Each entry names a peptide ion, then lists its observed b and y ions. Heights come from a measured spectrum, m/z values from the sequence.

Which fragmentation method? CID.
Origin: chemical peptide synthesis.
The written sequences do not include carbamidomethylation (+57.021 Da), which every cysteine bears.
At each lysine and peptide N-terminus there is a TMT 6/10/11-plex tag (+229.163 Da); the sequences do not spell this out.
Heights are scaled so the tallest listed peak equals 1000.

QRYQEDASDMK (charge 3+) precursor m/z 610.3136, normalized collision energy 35
<pre>
mz:257.6686 int:20 = b2 2+
mz:339.2003 int:10 = b3 2+
mz:358.2288 int:20 = b1
mz:376.2757 int:90 = y1
mz:403.2296 int:30 = b4 2+
mz:467.7508 int:80 = b5 2+
mz:507.3162 int:420 = y2
mz:525.2643 int:1000 = b6 2+
mz:560.7828 int:50 = b7 2+
mz:604.2989 int:50 = b8 2+
mz:622.3431 int:60 = y3
mz:661.8124 int:630 = b9 2+
mz:709.3752 int:100 = y4
mz:727.3326 int:30 = b10 2+
mz:736.3561 int:60 = y10 2+
mz:780.4123 int:330 = y5
mz:895.4393 int:60 = y6
mz:934.4944 int:10 = b5
mz:1049.5214 int:20 = b6
mz:1322.6174 int:20 = b9
</pre>

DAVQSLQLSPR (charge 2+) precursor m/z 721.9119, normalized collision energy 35
<pre>
mz:272.1717 int:140 = y2
mz:345.1971 int:760 = b1
mz:357.2189 int:170 = y6 2+
mz:359.2037 int:160 = y3
mz:416.2343 int:610 = b2
mz:472.2878 int:180 = y4
mz:514.2984 int:40 = y9 2+
mz:515.3027 int:690 = b3
mz:600.3464 int:240 = y5
mz:643.3613 int:560 = b4
mz:730.3933 int:230 = b5
mz:800.4625 int:470 = y7
mz:843.4774 int:310 = b6
mz:928.5211 int:890 = y8
mz:971.5359 int:620 = b7
mz:1027.5895 int:470 = y9
mz:1084.6200 int:430 = b8
mz:1098.6266 int:1000 = y10
mz:1171.6520 int:450 = b9
mz:1268.7048 int:70 = b10
</pre>

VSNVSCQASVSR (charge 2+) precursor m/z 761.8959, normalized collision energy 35
<pre>
mz:262.1510 int:30 = y2
mz:329.2386 int:330 = b1
mz:361.2194 int:40 = y3
mz:416.2707 int:140 = b2
mz:447.7085 int:20 = y8 2+
mz:448.2514 int:100 = y4
mz:519.2885 int:140 = y5
mz:530.3136 int:440 = b3
mz:629.3820 int:510 = b4
mz:647.3471 int:90 = y6
mz:716.4140 int:490 = b5
mz:807.3777 int:170 = y7
mz:876.4446 int:230 = b6
mz:894.4098 int:660 = y8
mz:993.4782 int:220 = y9
mz:1004.5032 int:240 = b7
mz:1075.5404 int:190 = b8
mz:1107.5211 int:230 = y10
mz:1162.5724 int:150 = b9
mz:1194.5531 int:1000 = y11
mz:1261.6407 int:110 = b10
mz:1348.6729 int:200 = b11
</pre>

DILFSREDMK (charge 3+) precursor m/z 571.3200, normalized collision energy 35
<pre>
mz:345.1971 int:190 = b1
mz:376.2757 int:190 = y1
mz:454.2471 int:30 = y5 2+
mz:458.2812 int:250 = b2
mz:481.2870 int:140 = b6 2+
mz:497.7631 int:40 = y6 2+
mz:507.3162 int:580 = y2
mz:545.8083 int:140 = b7 2+
mz:603.3218 int:1000 = b8 2+
mz:622.3431 int:140 = y3
mz:627.8394 int:80 = y8 2+
mz:668.8420 int:70 = b9 2+
mz:684.3813 int:390 = y9 2+
mz:718.4337 int:160 = b4
mz:751.3857 int:130 = y4
mz:805.4657 int:50 = b5
mz:1205.6364 int:10 = b8
</pre>

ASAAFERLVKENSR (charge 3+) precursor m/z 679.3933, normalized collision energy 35
<pre>
mz:301.2073 int:292 = b1
mz:376.1939 int:292 = y3
mz:388.2393 int:42 = b2
mz:459.2765 int:83 = b3
mz:481.7665 int:333 = b7 2+
mz:505.2365 int:83 = y4
mz:530.3136 int:333 = b4
mz:537.8271 int:125 = y7 2+
mz:587.8427 int:83 = b9 2+
mz:615.8776 int:1000 = y8 2+
mz:753.9331 int:83 = y10 2+
mz:766.4717 int:208 = b10 2+
mz:789.4517 int:83 = y11 2+
mz:806.4246 int:417 = b6
mz:824.9703 int:83 = y12 2+
mz:830.9930 int:708 = b11 2+
mz:862.4944 int:250 = y5
mz:868.4863 int:250 = y13 2+
mz:888.0144 int:333 = b12 2+
mz:931.5305 int:958 = b13 2+
mz:961.5628 int:83 = y6
mz:962.5257 int:83 = b7
mz:1074.6469 int:167 = y7
mz:1075.6097 int:125 = b8
</pre>

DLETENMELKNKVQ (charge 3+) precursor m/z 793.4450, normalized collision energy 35
<pre>
mz:345.1971 int:1000 = b1
mz:458.2812 int:250 = b2
mz:537.8554 int:200 = y5 2+
mz:587.3238 int:700 = b3
mz:594.3975 int:1000 = y6 2+
mz:603.4027 int:200 = y3
mz:658.9188 int:250 = y7 2+
mz:688.3715 int:250 = b4
mz:717.4457 int:750 = y4
mz:724.4390 int:250 = y8 2+
mz:781.4604 int:250 = y9 2+
mz:817.4141 int:650 = b5
mz:831.4446 int:700 = b10 2+
mz:845.9818 int:100 = y10 2+
mz:888.4661 int:700 = b11 2+
mz:896.5056 int:550 = y11 2+
mz:931.4570 int:500 = b6
mz:961.0269 int:300 = y12 2+
mz:1017.5689 int:950 = y13 2+
mz:1062.4974 int:200 = b7
mz:1067.0951 int:400 = b12 2+
mz:1074.7035 int:800 = y5
mz:1116.6293 int:150 = b13 2+
mz:1187.7876 int:150 = y6
mz:1191.5400 int:600 = b8
mz:1304.6241 int:150 = b9
mz:1316.8302 int:100 = y7
</pre>

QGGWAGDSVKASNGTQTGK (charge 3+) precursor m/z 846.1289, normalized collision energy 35
<pre>
mz:358.2288 int:80 = b1
mz:376.2757 int:40 = y1
mz:415.2502 int:30 = b2
mz:433.2972 int:60 = y2
mz:472.2717 int:40 = b3
mz:534.3448 int:80 = y3
mz:658.3510 int:100 = b4
mz:662.4034 int:50 = y4
mz:722.9011 int:260 = b10 2+
mz:725.4249 int:140 = y10 2+
mz:729.3881 int:90 = b5
mz:758.4196 int:160 = b11 2+
mz:763.4511 int:40 = y5
mz:774.9591 int:40 = y11 2+
mz:786.4096 int:50 = b6
mz:801.9357 int:130 = b12 2+
mz:818.4752 int:1000 = y12 2+
mz:820.4726 int:140 = y6
mz:858.9571 int:130 = b13 2+
mz:875.9886 int:40 = y13 2+
mz:887.4678 int:50 = b14 2+
mz:901.4365 int:540 = b7
mz:904.4993 int:80 = y14 2+
mz:934.5155 int:70 = y7
mz:937.9917 int:60 = b15 2+
mz:940.0179 int:150 = y15 2+
mz:988.4686 int:60 = b8
mz:1002.0210 int:70 = b16 2+
mz:1021.5475 int:110 = y8
mz:1033.0576 int:30 = y16 2+
mz:1052.5448 int:60 = b17 2+
mz:1061.5682 int:60 = y17 2+
mz:1081.0555 int:70 = b18 2+
mz:1087.5370 int:50 = b9
mz:1090.0790 int:160 = y18 2+
mz:1092.5847 int:110 = y9
mz:1449.8425 int:10 = y10
mz:1515.8320 int:10 = b11
mz:1635.9430 int:10 = y12
</pre>

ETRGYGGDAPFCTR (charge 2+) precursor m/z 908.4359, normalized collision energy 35
<pre>
mz:533.2618 int:23 = b8 2+
mz:616.3616 int:47 = b3
mz:678.8093 int:23 = y12 2+
mz:680.3185 int:70 = y5
mz:729.3331 int:349 = y13 2+
mz:751.3556 int:1000 = y6
mz:821.3801 int:47 = b13 2+
mz:836.4464 int:23 = b5
mz:866.3825 int:47 = y7
mz:893.4678 int:23 = b6
mz:1065.5162 int:884 = b8
mz:1136.5533 int:23 = b9
mz:1200.5103 int:47 = y11
mz:1641.7529 int:23 = b13
</pre>

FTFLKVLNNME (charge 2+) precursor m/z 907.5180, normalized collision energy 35
<pre>
mz:377.2386 int:80 = b1
mz:478.2863 int:60 = b2
mz:507.1868 int:10 = y4
mz:538.8022 int:10 = y7 2+
mz:548.3520 int:250 = b5 2+
mz:595.3442 int:10 = y8 2+
mz:597.8862 int:260 = b6 2+
mz:620.2708 int:10 = y5
mz:625.3547 int:80 = b3
mz:654.4282 int:350 = b7 2+
mz:711.4497 int:410 = b8 2+
mz:719.3392 int:90 = y6
mz:738.4388 int:120 = b4
mz:768.4711 int:1000 = b9 2+
mz:833.9914 int:680 = b10 2+
mz:1076.5972 int:110 = y7
mz:1095.6967 int:130 = b5
mz:1189.6812 int:80 = y8
mz:1194.7651 int:100 = b6
mz:1307.8491 int:90 = b7
mz:1336.7496 int:70 = y9
mz:1421.8921 int:40 = b8
mz:1437.7974 int:90 = y10
</pre>

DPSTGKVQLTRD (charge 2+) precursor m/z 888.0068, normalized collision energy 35
<pre>
mz:345.1971 int:60 = b1
mz:636.3716 int:20 = b8 2+
mz:715.9119 int:1000 = y11 2+
mz:731.4046 int:10 = y6
mz:821.4880 int:80 = b11 2+
mz:1430.8164 int:90 = y11
</pre>

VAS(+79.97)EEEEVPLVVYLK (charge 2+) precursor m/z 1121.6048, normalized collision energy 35
<pre>
mz:329.2386 int:41 = b1
mz:376.2757 int:306 = y1
mz:400.2757 int:82 = b2
mz:489.3598 int:163 = y2
mz:567.2741 int:41 = b3
mz:580.3862 int:20 = y8 2+
mz:644.9075 int:41 = y9 2+
mz:652.4232 int:286 = y3
mz:696.3167 int:61 = b4
mz:709.4288 int:41 = y10 2+
mz:751.4915 int:265 = y4
mz:773.9501 int:61 = y11 2+
mz:825.3593 int:122 = b5
mz:838.4714 int:61 = y12 2+
mz:850.5599 int:163 = y5
mz:921.9706 int:41 = y13 2+
mz:954.4019 int:122 = b6
mz:957.4891 int:122 = y14 2+
mz:963.6440 int:102 = y6
mz:1060.6968 int:1000 = y7
mz:1083.4445 int:367 = b7
mz:1159.7653 int:245 = y8
mz:1182.5129 int:510 = b8
mz:1279.5657 int:20 = b9
mz:1288.8077 int:224 = y9
mz:1392.6497 int:61 = b10
mz:1417.8503 int:163 = y10
mz:1491.7181 int:82 = b11
mz:1546.8929 int:122 = y11
mz:1590.7865 int:82 = b12
mz:1675.9355 int:122 = y12
mz:1753.8499 int:41 = b13
mz:1842.9340 int:20 = y13
mz:1866.9340 int:82 = b14
</pre>